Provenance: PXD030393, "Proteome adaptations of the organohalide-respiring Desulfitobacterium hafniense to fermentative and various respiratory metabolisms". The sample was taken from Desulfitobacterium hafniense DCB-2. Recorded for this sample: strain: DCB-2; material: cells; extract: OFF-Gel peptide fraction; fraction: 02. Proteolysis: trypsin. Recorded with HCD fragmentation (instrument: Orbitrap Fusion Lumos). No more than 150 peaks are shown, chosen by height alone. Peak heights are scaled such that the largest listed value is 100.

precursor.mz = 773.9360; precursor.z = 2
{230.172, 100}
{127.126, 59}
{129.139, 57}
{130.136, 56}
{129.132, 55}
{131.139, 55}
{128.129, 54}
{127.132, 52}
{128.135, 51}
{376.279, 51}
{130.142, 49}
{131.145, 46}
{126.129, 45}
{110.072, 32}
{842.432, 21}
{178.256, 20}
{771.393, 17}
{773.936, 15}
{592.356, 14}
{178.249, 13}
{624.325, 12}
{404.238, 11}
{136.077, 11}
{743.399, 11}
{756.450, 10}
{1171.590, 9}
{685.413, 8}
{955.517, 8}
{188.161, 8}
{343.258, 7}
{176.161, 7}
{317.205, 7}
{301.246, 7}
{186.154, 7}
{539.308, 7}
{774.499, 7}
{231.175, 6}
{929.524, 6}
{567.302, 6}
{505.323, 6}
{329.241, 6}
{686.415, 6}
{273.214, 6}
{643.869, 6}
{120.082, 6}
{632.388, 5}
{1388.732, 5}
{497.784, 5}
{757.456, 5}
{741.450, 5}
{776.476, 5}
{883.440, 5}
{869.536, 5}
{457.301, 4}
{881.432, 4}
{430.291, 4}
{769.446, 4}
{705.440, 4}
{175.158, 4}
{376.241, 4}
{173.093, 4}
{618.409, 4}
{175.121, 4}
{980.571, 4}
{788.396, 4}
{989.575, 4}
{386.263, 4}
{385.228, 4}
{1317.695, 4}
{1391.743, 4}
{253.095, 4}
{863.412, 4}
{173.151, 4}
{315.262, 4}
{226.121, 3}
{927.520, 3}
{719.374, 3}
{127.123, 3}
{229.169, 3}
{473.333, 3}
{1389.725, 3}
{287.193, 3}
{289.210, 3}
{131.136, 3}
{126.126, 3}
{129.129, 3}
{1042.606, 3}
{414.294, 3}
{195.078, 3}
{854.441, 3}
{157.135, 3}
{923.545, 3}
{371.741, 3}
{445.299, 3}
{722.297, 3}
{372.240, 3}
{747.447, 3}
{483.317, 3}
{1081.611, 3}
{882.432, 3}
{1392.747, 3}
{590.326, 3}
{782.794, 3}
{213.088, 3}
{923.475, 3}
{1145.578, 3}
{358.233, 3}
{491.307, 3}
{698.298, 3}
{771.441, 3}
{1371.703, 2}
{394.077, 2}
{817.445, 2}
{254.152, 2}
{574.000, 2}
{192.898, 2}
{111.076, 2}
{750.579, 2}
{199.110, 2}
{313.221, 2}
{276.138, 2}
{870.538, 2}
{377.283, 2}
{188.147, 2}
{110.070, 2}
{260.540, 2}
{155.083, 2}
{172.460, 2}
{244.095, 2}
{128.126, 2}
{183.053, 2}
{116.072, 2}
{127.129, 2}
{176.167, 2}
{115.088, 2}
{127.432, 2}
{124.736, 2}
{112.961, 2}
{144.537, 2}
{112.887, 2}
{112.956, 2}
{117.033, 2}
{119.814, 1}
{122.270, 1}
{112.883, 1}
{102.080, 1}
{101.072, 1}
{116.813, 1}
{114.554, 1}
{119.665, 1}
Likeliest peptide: [TMT6plex]-SSYGFAITDK[TMT6plex] (confidence 99%)
Elemental formula: C65[13C]8H113N13[15N]2O21; Calculated monoisotopic mass: 1545.8445 Da; Explained intensity: 69%; Protein match: 2-hydroxyglutaryl-CoA dehydratase D-component (Dhaf_3912, B8FSD9); Species: Desulfitobacterium hafniense; Neutral mass: 1545.857 Da; Order not shown by the fragments: none
Fragment annotation: 376.279 y1; 491.307 y2; 592.356 y3; 705.440 y4; 776.476 y5; 923.545 y6; 980.571 y7; 317.205 b1; 404.238 b2; 567.302 b3; 624.325 b4; 771.393 b5; 842.432 b6; 955.517 b7; 1171.590 b9; 289.210 a1; 376.241 a2; 539.308 a3; 743.399 a5; 927.520 a7; 773.936 precursor^2; 276.138 internal-GFA; 120.082 F immonium; 136.077 Y immonium; 230.172 tag ion; 126.126 reporter; 126.129 reporter; 127.123 reporter; 127.126 reporter; 127.129 reporter; 127.132 reporter; 128.126 reporter; 128.129 reporter; 128.135 reporter; 129.129 reporter; 129.132 reporter; 129.139 reporter; 130.136 reporter; 130.142 reporter; 131.136 reporter; 131.139 reporter; 131.145 reporter; 231.175 tag ion M+1; 377.283 y1 M+1